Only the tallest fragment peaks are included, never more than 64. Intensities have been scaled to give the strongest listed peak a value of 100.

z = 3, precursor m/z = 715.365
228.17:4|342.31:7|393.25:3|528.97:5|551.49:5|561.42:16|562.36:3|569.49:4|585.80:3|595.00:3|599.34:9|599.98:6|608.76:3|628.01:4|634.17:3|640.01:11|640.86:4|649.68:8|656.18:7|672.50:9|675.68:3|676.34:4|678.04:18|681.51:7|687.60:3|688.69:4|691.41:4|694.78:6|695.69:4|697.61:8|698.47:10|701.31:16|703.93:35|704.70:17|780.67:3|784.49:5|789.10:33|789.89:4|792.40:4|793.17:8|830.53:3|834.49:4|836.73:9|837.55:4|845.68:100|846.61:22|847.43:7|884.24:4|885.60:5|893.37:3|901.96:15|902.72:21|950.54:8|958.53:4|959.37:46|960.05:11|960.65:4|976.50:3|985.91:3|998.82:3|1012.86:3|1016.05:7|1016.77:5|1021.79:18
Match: no reliable match

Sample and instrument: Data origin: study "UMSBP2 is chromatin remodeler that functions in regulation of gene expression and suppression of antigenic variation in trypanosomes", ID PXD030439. Species sampled: Trypanosoma brucei. Recorded for this sample: material: cell lysate; treatment: affinity pull-down with TbUMSBP2 bait; extract: high-salt eluate, SDS-PAGE gel band, tryptic digest. The enzyme used for digestion was trypsin. Mass spectrometer LTQ Orbitrap, fragmentation CID. Low-resolution MS/MS; allow 0.5 m/z on fragment masses.